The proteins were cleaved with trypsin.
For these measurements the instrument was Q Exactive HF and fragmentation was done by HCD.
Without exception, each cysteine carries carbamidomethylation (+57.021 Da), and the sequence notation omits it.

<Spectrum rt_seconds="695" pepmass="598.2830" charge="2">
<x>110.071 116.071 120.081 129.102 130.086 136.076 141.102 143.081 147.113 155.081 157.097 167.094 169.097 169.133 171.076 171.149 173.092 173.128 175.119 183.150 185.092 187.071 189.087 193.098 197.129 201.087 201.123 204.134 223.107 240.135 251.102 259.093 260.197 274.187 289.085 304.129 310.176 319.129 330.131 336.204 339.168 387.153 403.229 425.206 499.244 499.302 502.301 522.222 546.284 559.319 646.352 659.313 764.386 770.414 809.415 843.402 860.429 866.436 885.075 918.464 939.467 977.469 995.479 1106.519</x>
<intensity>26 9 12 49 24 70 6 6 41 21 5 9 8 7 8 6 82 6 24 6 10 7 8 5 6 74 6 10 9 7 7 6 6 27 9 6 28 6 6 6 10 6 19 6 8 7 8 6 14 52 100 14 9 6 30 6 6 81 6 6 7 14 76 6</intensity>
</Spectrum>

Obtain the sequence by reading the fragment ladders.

The precursor ion (m/z 598.2830, charge 2+) has a neutral mass of 1194.551 Da.

Reading the y ions from the C-terminus, with water plus a proton (19.018) as the start:
y1 175.119: +156.101 = R
y2 274.187: +99.068 = V
y3 403.229: +129.042 = E
y4 502.301: +99.072 = V
y5 559.319: +57.018 = G
y6 646.352: +87.033 = S
y7 809.415: +163.063 = Y
y8 866.436: +57.021 = G
y9 995.479: +129.043 = E
Interval from the last y ion to the full peptide (MH+): 200.08 = a gap that fits A + E (order open)

Beginning at a proton (1.007), read the b ions from the N-terminus:
b2 201.087: +200.080 = a gap that fits A + E (order open)
b3 330.131: +129.044 = E
b4 387.153: +57.022 = G

Together the steps give [gap 200.080]EGYSGVEVR, with each open stretch written as its mass.

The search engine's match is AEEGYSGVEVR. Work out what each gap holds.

AE accounts for the 200.080 gap (calc. 200.080).
Whole peptide: calculated 1194.552 Da, measured 1194.551.

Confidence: 99%
Identified fragments:
| m/z | ion |
|---|---|
| 129.102 | GV-28 internal |
| 136.076 | Y immonium |
| 157.097 | GV internal |
| 173.092 | a2 |
| 175.119 | y1 |
| 187.071 | EG internal |
| 201.087 | b2 |
| 223.107 | YS-28 internal |
| 251.102 | YS internal |
| 259.093 | EE internal |
| 274.187 | y2 |
| 330.131 | b3 |
| 387.153 | b4 |
| 403.229 | y3 |
| 425.206 | y8-17^2 |
| 502.301 | y4 |
| 559.319 | y5 |
| 646.352 | y6 |
| 809.415 | y7 |
| 866.436 | y8 |
| 977.469 | y9-18 |
| 995.479 | y9 |
| 1106.519 | y10-18 |